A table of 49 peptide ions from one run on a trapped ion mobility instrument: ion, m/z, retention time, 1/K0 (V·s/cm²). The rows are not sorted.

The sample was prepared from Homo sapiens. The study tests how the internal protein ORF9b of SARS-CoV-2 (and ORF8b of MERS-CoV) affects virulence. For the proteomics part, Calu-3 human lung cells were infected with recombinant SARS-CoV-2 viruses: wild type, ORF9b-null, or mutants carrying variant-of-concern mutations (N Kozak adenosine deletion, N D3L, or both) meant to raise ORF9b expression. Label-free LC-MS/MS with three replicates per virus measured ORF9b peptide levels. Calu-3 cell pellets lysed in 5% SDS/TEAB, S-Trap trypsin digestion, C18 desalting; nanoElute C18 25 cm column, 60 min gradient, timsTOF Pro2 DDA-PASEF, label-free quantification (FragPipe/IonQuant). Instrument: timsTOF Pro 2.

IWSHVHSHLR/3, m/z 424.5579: 10.2 min, 1/K0 0.744
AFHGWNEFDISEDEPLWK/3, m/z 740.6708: 46.4 min, 1/K0 0.891
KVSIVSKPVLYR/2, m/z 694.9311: 21.1 min, 1/K0 0.983
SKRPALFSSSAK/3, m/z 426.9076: 10.6 min, 1/K0 0.772
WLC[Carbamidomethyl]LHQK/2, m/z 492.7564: 18.5 min, 1/K0 0.846
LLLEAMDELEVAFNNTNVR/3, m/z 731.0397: 54.6 min, 1/K0 0.987
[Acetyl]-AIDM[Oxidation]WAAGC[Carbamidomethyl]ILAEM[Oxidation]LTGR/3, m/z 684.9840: 52.8 min, 1/K0 0.863
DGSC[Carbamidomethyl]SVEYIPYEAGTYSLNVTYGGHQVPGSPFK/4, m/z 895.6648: 46.8 min, 1/K0 1.067
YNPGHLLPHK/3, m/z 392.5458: 16.7 min, 1/K0 0.711
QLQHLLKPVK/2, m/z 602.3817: 15.3 min, 1/K0 0.938
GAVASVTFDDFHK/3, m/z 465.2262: 30.4 min, 1/K0 0.755
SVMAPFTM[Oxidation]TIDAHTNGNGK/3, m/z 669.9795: 44.4 min, 1/K0 0.937
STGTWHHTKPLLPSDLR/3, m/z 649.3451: 22.7 min, 1/K0 0.886
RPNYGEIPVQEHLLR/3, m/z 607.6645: 29.5 min, 1/K0 0.907
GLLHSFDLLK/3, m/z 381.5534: 39.8 min, 1/K0 0.757
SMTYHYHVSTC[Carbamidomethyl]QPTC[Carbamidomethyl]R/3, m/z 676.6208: 17.6 min, 1/K0 0.859
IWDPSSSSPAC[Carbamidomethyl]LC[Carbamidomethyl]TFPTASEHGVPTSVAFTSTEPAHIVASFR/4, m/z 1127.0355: 48.0 min, 1/K0 1.227
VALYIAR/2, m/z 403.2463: 26.4 min, 1/K0 0.784
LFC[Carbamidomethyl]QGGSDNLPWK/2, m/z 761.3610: 38.1 min, 1/K0 1.025
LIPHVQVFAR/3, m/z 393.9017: 31.3 min, 1/K0 0.760
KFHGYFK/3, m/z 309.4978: 9.1 min, 1/K0 0.682
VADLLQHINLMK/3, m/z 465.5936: 40.2 min, 1/K0 0.820
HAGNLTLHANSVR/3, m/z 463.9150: 12.5 min, 1/K0 0.816
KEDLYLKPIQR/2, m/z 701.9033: 20.9 min, 1/K0 0.975
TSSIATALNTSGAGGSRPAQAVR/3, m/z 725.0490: 25.5 min, 1/K0 1.005
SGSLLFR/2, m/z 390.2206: 26.7 min, 1/K0 0.754
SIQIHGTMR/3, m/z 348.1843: 13.9 min, 1/K0 0.727
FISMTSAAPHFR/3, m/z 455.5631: 32.0 min, 1/K0 0.806
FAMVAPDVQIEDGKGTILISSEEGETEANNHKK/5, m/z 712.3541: 39.5 min, 1/K0 0.973
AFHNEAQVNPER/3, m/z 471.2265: 13.3 min, 1/K0 0.783
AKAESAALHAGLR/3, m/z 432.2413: 12.2 min, 1/K0 0.762
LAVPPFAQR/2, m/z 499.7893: 33.3 min, 1/K0 0.828
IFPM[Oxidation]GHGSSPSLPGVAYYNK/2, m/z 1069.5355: 44.9 min, 1/K0 1.169
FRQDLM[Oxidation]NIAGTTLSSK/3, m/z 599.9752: 31.1 min, 1/K0 0.836
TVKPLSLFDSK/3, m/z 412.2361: 32.6 min, 1/K0 0.757
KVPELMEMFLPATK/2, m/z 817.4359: 47.2 min, 1/K0 1.078
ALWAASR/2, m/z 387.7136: 20.3 min, 1/K0 0.749
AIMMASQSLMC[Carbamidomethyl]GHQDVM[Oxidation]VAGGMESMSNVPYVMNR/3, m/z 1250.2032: 44.9 min, 1/K0 1.414
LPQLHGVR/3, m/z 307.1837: 17.8 min, 1/K0 0.694
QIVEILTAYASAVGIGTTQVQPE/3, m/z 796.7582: 56.3 min, 1/K0 1.107
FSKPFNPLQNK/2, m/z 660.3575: 25.2 min, 1/K0 0.958
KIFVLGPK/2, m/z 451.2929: 24.5 min, 1/K0 0.809
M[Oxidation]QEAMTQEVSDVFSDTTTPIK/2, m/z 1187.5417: 44.2 min, 1/K0 1.296
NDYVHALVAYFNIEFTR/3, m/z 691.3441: 53.7 min, 1/K0 0.895
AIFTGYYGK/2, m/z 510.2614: 29.2 min, 1/K0 0.869
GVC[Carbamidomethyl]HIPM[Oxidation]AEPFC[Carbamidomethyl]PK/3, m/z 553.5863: 27.4 min, 1/K0 0.895
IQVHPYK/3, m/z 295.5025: 11.3 min, 1/K0 0.683
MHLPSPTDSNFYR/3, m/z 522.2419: 33.2 min, 1/K0 0.788
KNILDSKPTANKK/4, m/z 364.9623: 7.8 min, 1/K0 0.706